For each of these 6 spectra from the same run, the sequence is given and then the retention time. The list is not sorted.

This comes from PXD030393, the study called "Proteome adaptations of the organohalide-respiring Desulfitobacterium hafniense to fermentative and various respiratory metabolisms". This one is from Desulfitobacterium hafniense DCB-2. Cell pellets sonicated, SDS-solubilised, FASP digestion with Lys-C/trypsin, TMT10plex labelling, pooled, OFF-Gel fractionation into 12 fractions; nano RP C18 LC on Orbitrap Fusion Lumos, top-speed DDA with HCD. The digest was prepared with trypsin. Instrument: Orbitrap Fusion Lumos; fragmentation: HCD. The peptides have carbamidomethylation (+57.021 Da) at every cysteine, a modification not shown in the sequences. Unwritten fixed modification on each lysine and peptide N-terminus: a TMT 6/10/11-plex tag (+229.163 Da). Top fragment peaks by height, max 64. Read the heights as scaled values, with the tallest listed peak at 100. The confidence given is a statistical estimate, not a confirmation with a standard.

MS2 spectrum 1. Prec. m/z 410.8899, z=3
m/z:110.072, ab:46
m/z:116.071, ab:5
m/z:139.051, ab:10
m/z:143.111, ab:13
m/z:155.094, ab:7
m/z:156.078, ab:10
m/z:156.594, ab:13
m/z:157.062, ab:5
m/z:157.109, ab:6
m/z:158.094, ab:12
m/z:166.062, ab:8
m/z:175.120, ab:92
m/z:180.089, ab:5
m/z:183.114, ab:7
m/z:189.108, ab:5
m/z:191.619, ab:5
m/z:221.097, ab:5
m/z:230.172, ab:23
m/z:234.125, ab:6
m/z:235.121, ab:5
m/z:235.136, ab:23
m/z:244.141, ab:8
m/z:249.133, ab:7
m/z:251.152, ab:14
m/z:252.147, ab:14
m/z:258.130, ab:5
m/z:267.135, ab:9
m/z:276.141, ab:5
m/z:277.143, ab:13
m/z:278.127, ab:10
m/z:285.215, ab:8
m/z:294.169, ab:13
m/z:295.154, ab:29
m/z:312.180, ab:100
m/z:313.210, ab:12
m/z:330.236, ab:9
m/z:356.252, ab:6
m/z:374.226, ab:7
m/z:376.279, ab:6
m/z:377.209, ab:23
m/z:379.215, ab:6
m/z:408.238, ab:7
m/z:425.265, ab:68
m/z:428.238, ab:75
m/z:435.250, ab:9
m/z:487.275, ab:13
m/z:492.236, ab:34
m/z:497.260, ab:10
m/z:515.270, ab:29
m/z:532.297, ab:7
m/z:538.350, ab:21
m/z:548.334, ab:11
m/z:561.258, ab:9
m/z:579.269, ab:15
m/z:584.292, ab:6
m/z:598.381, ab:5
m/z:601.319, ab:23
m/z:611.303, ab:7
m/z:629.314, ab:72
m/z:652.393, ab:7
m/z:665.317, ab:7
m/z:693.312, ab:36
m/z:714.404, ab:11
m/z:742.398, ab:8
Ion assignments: [(312.180, "y_2+"), (175.120, "y_1+"), (428.238, "b_2-CH4SO+"), (629.314, "b_4-CH4SO+"), (425.265, "y_3+"), (110.072, "immonium H"), (693.312, "b_4+"), (492.236, "b_2+"), (295.154, "y_2-NH3+"), (515.270, "b_3-CH4SO+"), (377.209, "b_1+"), (230.172, "tag ion"), (538.350, "y_4+"), (579.269, "b_3+"), (251.152, "int(IH)"), (156.594, "y_2++"), (294.169, "y_2-H2O+"), (158.094, "y_1-NH3+"), (561.258, "b_3-H2O+"), (742.398, "b_5-CH4SO+"), (665.317, "a_4+"), (652.393, "y_5+"), (408.238, "y_3-NH3+"), (157.109, "y_1-H2O+")]
Assignment: M(ox)DSNLIHR, probability 99%
Elution time: 51.5 minutes

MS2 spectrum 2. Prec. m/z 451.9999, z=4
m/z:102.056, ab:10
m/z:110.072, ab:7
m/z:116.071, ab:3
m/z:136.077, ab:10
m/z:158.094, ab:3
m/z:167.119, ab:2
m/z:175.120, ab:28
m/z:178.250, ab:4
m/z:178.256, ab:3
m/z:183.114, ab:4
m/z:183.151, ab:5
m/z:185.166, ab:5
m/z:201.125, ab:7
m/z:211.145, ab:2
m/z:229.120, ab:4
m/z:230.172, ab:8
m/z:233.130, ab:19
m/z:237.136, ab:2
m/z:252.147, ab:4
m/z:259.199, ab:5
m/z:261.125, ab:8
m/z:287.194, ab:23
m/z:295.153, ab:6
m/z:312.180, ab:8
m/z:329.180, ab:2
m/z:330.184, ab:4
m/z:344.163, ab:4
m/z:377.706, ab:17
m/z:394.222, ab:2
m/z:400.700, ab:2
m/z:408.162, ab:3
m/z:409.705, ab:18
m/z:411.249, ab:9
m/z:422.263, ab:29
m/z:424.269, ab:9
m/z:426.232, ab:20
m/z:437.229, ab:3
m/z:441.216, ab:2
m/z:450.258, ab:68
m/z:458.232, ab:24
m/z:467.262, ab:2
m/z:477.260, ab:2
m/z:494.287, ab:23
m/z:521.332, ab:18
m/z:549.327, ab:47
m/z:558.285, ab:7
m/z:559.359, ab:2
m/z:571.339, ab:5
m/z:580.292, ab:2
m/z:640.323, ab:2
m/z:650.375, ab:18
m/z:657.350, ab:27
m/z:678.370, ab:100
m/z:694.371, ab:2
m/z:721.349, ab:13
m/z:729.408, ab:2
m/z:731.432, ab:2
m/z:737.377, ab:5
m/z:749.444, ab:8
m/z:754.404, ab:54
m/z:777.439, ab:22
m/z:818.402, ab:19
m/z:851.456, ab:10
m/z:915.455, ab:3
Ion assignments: [(678.370, "b_4+"), (450.258, "b_2+"), (754.404, "y_6-CH4SO+"), (549.327, "b_3+"), (422.263, "a_2+"), (175.120, "y_1+"), (657.350, "y_5-CH4SO+"), (458.232, "y_7++"), (494.287, "y_4-CH4SO+"), (287.194, "b_1+"), (777.439, "b_5+"), (426.232, "y_7-CH4SO++"), (818.402, "y_6+"), (233.130, "int(PY-CO)"), (409.705, "y_6++"), (521.332, "a_3+"), (650.375, "a_4+"), (377.706, "y_6-CH4SO++"), (721.349, "y_5+"), (102.056, "immonium E"), (851.456, "y_7-CH4SO+"), (136.077, "immonium Y"), (411.249, "y_3+"), (312.180, "y_2+"), (749.444, "a_5+"), (261.125, "int(PY)"), (230.172, "tag ion"), (558.285, "y_4+"), (110.072, "immonium H"), (201.125, "int(VE-CO)"), (295.153, "y_2-NH3+"), (259.199, "a_1+"), (183.151, "int(LP-CO)"), (229.120, "int(VE)"), (158.094, "y_1-NH3+"), (915.455, "y_7+"), (408.162, "int(PYM(ox))"), (237.136, "int(VH)"), (394.222, "y_3-NH3+"), (211.145, "int(LP)")]
Assignment: GYVEVLPPYM(ox)VHR, probability 99%
Elution time: 84.7 minutes

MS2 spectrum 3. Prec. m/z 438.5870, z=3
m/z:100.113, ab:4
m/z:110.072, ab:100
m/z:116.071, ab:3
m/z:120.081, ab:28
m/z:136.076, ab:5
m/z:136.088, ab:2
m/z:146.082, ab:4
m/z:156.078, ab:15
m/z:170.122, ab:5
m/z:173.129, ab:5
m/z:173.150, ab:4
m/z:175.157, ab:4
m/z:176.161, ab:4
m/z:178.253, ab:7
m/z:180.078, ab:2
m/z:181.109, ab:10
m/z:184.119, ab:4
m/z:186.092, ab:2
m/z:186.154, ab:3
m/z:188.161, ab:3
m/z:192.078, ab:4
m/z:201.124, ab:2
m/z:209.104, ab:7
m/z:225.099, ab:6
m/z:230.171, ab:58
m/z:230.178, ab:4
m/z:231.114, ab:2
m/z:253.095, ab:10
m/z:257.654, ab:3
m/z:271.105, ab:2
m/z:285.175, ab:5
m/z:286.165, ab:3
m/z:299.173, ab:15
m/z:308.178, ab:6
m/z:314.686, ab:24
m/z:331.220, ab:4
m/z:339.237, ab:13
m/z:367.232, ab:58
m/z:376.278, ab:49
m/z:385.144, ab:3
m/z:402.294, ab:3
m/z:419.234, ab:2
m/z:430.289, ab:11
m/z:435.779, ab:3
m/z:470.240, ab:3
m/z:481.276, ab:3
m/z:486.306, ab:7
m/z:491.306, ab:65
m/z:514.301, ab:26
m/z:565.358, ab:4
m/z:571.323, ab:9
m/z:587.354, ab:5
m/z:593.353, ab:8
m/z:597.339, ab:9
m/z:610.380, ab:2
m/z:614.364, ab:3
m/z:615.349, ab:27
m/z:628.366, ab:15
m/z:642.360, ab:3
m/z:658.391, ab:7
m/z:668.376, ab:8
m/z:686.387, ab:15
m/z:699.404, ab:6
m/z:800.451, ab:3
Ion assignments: [(110.072, "immonium H"), (491.306, "y_2+"), (230.171, "tag ion"), (367.232, "b_1+"), (376.278, "y_1+"), (120.081, "immonium F"), (615.349, "b_3+"), (514.301, "b_2+"), (314.686, "y_3++"), (686.387, "b_4+"), (299.173, "b_3-H2O++"), (628.366, "y_3+"), (339.237, "a_1+"), (253.095, "int(HD)"), (181.109, "int(AH-CO)"), (597.339, "b_3-H2O+"), (668.376, "b_4-H2O+"), (486.306, "a_2+"), (209.104, "int(AH)"), (658.391, "a_4+"), (225.099, "int(HD-CO)"), (699.404, "y_4+"), (308.178, "b_3++"), (587.354, "a_3+"), (184.119, "b_1++"), (257.654, "b_2++"), (800.451, "y_5+")]
Assignment: HFTAHDK, probability 99%
Elution time: 46.2 minutes

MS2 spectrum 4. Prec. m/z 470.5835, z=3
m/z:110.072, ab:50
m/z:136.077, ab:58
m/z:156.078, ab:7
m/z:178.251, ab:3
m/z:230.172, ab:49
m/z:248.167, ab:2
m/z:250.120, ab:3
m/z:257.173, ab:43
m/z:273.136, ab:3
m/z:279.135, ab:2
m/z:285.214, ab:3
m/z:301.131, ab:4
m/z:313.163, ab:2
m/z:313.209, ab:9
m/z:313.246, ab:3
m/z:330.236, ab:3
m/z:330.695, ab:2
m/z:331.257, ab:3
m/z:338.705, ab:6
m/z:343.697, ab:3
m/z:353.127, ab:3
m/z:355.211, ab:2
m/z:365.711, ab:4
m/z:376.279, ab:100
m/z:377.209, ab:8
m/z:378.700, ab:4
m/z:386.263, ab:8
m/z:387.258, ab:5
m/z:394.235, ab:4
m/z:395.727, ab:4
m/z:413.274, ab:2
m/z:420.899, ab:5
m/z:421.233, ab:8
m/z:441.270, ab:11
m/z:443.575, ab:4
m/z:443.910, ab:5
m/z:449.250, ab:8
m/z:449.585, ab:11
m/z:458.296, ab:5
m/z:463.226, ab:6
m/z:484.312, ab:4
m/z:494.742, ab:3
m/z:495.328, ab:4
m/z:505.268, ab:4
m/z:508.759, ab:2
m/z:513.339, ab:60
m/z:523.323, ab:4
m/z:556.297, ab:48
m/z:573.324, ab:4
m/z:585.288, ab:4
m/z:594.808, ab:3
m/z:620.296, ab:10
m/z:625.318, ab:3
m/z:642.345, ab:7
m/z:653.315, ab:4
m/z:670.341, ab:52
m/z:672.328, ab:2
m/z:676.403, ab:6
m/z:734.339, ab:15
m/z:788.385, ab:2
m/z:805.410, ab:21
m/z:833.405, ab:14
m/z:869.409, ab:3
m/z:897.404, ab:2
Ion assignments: [(376.279, "y_1+"), (513.339, "y_2+"), (136.077, "immonium Y"), (670.341, "b_4-CH4SO+"), (110.072, "immonium H"), (230.172, "tag ion"), (556.297, "b_3-CH4SO+"), (257.173, "y_2++"), (734.339, "b_4+"), (833.405, "b_5-CH4SO+"), (449.585, "p-CH4SO+++ M+1"), (441.270, "b_2-CH4SO+"), (620.296, "b_3+"), (377.209, "b_1+"), (449.250, "p-CH4SO+++"), (676.403, "y_3+"), (338.705, "y_3++"), (505.268, "b_2+"), (301.131, "int(YH)"), (495.328, "y_2-H2O+"), (395.727, "y_4++"), (869.409, "a_5+"), (273.136, "int(YH-CO)"), (508.759, "y_6-NH3++"), (897.404, "b_5+")]
Assignment: M(ox)QDNYHK, probability 99%
Elution time: 45.5 minutes

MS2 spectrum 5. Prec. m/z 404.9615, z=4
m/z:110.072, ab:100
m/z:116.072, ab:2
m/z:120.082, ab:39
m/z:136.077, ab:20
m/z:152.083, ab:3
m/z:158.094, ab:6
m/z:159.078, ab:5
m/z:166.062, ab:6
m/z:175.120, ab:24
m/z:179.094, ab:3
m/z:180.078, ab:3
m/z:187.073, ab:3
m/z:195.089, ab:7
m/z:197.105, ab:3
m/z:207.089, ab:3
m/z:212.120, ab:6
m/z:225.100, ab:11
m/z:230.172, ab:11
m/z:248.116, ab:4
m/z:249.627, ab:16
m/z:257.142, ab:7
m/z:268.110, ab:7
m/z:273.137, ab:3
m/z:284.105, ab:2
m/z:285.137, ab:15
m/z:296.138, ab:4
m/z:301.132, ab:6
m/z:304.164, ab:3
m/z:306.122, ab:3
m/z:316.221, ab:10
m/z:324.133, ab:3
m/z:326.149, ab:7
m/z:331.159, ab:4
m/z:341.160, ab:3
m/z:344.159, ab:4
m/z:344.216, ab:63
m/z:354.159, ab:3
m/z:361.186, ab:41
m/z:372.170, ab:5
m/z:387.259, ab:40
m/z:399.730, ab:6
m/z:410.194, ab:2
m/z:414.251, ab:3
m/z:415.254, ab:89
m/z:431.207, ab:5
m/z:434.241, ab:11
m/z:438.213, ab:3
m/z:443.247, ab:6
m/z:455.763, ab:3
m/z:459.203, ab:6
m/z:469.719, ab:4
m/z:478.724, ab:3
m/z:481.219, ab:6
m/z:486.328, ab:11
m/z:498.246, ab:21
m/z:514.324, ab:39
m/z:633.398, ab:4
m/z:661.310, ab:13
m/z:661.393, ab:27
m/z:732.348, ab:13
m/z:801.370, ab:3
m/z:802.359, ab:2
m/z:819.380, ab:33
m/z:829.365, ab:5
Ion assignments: [(110.072, "immonium H"), (415.254, "b_2+"), (344.216, "b_1+"), (361.186, "y_3+"), (387.259, "a_2+"), (514.324, "b_3+"), (120.082, "immonium F"), (819.380, "y_7+"), (661.393, "b_4+"), (175.120, "y_1+"), (498.246, "y_4+"), (136.077, "immonium Y"), (249.627, "y_4++"), (285.137, "int(FH)"), (732.348, "y_6+"), (661.310, "y_5+"), (230.172, "tag ion"), (225.100, "int(HS)"), (486.328, "a_3+"), (434.241, "b_6-H2O++"), (316.221, "a_1+"), (257.142, "int(FH-CO)"), (195.089, "int(HG)"), (481.219, "y_4-NH3+"), (301.132, "int(YH)"), (158.094, "y_1-NH3+"), (459.203, "int(HSAY)"), (399.730, "b_5++"), (443.247, "b_6++"), (372.170, "int(FHS)"), (159.078, "int(SA)"), (633.398, "a_4+"), (331.159, "y_5++"), (296.138, "int(HSA)"), (469.719, "y_8-H2O++"), (344.159, "y_3-NH3+"), (273.137, "int(YH-CO)"), (207.089, "int(HS-H2O)"), (354.159, "int(FHS-H2O)"), (304.164, "y_2+"), (306.122, "int(HGE-H2O)"), (197.105, "int(HS-CO)"), (187.073, "int(GE)"), (478.724, "y_8++"), (801.370, "y_7-H2O+"), (324.133, "int(HGE)"), (802.359, "y_7-NH3+"), (410.194, "y_7++")]
Assignment: NAVFHSAYHGER, probability 99%
Elution time: 51.6 minutes

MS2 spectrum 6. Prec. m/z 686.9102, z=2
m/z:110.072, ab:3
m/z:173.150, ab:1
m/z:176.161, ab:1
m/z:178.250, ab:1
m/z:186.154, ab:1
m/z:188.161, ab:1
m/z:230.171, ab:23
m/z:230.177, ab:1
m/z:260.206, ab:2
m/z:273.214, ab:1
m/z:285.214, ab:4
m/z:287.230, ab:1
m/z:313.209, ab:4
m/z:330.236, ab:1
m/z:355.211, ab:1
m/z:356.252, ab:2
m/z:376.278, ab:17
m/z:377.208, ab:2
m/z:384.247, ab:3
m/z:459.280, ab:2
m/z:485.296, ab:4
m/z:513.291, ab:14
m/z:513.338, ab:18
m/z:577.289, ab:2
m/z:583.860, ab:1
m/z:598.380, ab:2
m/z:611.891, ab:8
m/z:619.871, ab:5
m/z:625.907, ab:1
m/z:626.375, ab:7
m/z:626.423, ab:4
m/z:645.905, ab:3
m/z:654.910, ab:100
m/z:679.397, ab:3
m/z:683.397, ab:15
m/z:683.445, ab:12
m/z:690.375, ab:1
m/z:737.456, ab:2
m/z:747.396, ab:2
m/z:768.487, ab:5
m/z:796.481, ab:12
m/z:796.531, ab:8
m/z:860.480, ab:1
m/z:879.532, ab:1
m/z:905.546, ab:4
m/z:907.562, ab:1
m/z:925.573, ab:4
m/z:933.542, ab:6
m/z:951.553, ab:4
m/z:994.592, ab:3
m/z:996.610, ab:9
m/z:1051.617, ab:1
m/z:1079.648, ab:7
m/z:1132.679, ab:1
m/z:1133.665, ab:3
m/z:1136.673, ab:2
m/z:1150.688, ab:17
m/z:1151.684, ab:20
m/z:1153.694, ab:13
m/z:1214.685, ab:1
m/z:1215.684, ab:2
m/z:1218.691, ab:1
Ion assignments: [(654.910, "p-CH4SO++"), (230.171, "tag ion"), (513.338, "y_2+"), (376.278, "y_1+"), (683.397, "b_5-CH4SO+"), (513.291, "b_3-CH4SO+"), (796.481, "b_6-CH4SO+"), (683.445, "y_4+"), (996.610, "y_7+"), (796.531, "y_5+"), (626.375, "b_4-CH4SO+"), (933.542, "b_7-CH4SO+"), (925.573, "y_6+"), (626.423, "y_3+"), (384.247, "b_2-CH4SO+"), (110.072, "immonium H"), (577.289, "b_3+"), (377.208, "b_1+"), (747.396, "b_5+"), (860.480, "b_6+"), (907.562, "y_6-H2O+"), (690.375, "b_4+")]
Assignment: M(ox)AELGLHK, probability 99%
Elution time: 67.3 minutes